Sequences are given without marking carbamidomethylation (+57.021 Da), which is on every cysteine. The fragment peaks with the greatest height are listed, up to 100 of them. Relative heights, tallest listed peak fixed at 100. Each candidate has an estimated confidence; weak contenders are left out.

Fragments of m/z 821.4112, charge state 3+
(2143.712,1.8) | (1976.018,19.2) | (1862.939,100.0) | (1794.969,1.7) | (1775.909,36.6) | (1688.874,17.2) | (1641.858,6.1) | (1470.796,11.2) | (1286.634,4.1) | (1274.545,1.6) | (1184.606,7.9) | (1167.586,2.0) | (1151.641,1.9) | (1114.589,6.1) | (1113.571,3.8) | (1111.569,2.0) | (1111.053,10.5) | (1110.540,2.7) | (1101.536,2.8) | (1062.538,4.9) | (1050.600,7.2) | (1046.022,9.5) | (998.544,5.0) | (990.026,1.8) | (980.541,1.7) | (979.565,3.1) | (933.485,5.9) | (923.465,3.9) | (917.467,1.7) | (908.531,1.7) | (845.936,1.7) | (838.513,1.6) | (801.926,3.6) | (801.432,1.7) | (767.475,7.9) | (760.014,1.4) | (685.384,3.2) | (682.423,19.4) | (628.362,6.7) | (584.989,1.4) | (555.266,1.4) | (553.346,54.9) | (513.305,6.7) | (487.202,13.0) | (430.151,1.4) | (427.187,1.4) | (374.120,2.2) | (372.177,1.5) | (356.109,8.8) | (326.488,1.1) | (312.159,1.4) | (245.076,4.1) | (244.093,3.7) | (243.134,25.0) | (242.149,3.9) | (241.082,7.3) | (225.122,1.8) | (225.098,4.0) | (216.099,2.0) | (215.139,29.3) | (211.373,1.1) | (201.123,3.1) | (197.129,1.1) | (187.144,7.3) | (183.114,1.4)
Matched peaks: y6+ 682.423; y7+ +R 838.513; y12++ 628.362; y13++ +N 685.384; y14+ +T 1470.796; y15++ +M 801.432; y16+ +S 1688.874; y17+ +S 1775.909; y18+ +S 1862.939; y19+ +I 1976.018; y20++ +D 1046.022; y21++ +E 1110.540; b2+ +LE 243.134; b3+ +E 372.177; b4+ +D 487.202; y8-NH3+ 908.531; y9-NH3+ 979.565; y10-NH3+ 1050.600; y11-NH3+ 1151.641; y18-NH3++ 923.465; y21-H2O++ 1101.536; b2-H2O+ 225.122; a2+ 215.139; internal IS-H2O 183.114; internal PV 197.129; internal IS 201.123; internal TN 216.099; internal ED 245.076; internal EED-H2O 356.109; internal EED 374.120
Leading candidate: LEEDISSSMTNSTAASRPPVTLR
Certainty: 0.99
Elemental formula: C101H172N30O39S | Share of listed intensity explained: 66% | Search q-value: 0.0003 | Protein match: Poly(rC)-binding protein 2 (PCBP2, Q15366) | Taxon: Homo sapiens | Precursor neutral mass: 2461.212 Da

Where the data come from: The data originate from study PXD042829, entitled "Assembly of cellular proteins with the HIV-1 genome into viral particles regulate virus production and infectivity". The sample derives from Homo sapiens. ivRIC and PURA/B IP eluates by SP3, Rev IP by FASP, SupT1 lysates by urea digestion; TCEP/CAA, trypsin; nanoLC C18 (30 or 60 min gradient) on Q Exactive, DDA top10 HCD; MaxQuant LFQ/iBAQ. The sample: strain: SupT1; material: whole-cell lysate; dataset: whole-cell proteome. Proteins were subjected to digestion with trypsin. The data come from Q Exactive. Fragments with a clear isotope pattern were recalculated as singly charged ions.